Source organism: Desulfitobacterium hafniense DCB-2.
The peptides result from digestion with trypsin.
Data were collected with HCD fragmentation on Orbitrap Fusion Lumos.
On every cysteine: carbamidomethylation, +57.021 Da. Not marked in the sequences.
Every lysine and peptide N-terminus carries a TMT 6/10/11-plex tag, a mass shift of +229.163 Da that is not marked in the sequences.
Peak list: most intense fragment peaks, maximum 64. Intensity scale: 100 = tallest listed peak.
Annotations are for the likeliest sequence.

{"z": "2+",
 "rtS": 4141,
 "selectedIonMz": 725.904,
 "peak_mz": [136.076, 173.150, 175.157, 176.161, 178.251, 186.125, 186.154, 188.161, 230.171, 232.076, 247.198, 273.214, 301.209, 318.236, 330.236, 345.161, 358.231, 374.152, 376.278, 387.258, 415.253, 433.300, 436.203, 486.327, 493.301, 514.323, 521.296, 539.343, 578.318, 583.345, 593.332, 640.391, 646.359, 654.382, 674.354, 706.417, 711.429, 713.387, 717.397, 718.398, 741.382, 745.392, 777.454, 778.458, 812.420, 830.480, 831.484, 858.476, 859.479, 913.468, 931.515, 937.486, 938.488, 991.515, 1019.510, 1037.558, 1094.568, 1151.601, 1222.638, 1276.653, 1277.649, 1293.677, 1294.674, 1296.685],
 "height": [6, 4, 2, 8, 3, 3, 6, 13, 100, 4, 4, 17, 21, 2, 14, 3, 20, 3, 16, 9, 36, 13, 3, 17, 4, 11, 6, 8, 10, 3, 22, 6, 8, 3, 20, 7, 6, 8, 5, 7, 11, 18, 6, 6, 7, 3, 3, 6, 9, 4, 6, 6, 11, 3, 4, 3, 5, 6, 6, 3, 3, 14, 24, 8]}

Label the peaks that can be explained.
* 376.278 = y_1 +K
* 433.300 = y_2 +G
* 593.332 = y_3 +C
* 706.417 = y_4 +I
* 777.454 = y_5 +A
* 937.486 = y_6 +C
* 301.209 = b_1 +A
* 415.253 = b_2 +N
* 514.323 = b_3 +V
* 674.354 = b_4 +C
* 745.392 = b_5 +A
* 858.476 = b_6 +I
* 273.214 = a_1
* 387.258 = a_2
* 486.327 = a_3
* 646.359 = a_4
* 830.480 = a_6
* 717.397 = precursor-NH3 2+
* 345.161 = CAI internal
* 374.152 = NVC internal
* 230.171 = tag ion

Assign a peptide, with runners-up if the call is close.
ANVCAICGK (prob. 0.99)

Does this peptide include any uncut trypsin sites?
No, none.